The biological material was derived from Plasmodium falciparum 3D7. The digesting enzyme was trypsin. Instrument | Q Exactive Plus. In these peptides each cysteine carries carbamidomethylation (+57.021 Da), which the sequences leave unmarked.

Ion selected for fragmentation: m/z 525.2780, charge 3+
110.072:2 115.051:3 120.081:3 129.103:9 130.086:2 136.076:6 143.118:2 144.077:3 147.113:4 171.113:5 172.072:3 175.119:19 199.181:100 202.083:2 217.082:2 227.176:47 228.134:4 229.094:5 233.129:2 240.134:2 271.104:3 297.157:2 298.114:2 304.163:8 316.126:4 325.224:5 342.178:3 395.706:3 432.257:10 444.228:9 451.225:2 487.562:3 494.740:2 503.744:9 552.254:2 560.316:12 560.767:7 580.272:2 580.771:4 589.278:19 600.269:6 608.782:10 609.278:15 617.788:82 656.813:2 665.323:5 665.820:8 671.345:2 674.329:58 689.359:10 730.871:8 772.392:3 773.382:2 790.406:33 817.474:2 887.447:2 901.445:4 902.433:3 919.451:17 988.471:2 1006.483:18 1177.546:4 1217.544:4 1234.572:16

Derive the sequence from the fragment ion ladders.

The 3+ precursor at m/z 525.2780 corresponds to a neutral mass of 1572.812 Da.

y ions: C-terminus first, starting mass water plus a proton (19.018):
y1 175.119: +156.101 = R
y2 304.163: +129.044 = E
y3 432.257: +128.094 = K
y4 560.316: +128.059 = Q
y5 689.359: +129.043 = E
y6 790.406: +101.047 = T
y7 919.451: +129.045 = E
y8 1006.483: +87.032 = S
y10 1177.546: +171.063 = maybe G + N; order not shown
y11 1234.572: +57.026 = G
From the end of the y ladder to the whole peptide (MH+): 339.25 = residues left unassigned

That gives <339.25>G<171.063>SETEQKER; these steps do not settle the rest.

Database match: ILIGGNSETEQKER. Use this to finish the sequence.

339.25: ILI, 339.252 by calculation
171.063: GN, 171.064 by calculation
The whole peptide comes to 1572.811 Da, against 1572.812 measured.

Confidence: 99%
What each peak is: 175.12 [y(1)], 304.16 [y(2)], 432.26 [y(3)], 560.32 [y(4)], 689.36 [y(5)], 790.41 [y(6)], 395.71 [y(6)(2+)], 919.45 [y(7)], 1006.48 [y(8)], 503.74 [y(8)(2+)], 560.77 [y(9)(2+)], 1177.55 [y(10)], 589.28 [y(10)(2+)], 1234.57 [y(11)], 617.79 [y(11)(2+)], 674.33 [y(12)(2+)], 730.87 [y(13)(2+)], 227.18 [b(2)], 671.35 [y(5)-H2O], 772.39 [y(6)-H2O], 773.38 [y(6)-NH3], 901.45 [y(7)-H2O], 451.23 [y(7)-H2O(2+)], 988.47 [y(8)-H2O], 494.74 [y(8)-H2O(2+)], 552.25 [y(9)-NH3(2+)], 580.27 [y(10)-H2O(2+)], 1217.54 [y(11)-NH3], 608.78 [y(11)-H2O(2+)], 609.28 [y(11)-NH3(2+)], 665.32 [y(12)-H2O(2+)], 665.82 [y(12)-NH3(2+)], 199.18 [a(2)], 115.05 [internal GG], 143.12 [internal IG-CO], 144.08 [internal GN-CO], 171.11 [internal IG], 172.07 [internal GN], 202.08 [internal NS], 217.08 [internal SE], 228.13 [internal IGG], 229.09 [internal GGN], 316.13 [internal GGNS], 342.18 [internal IGGN]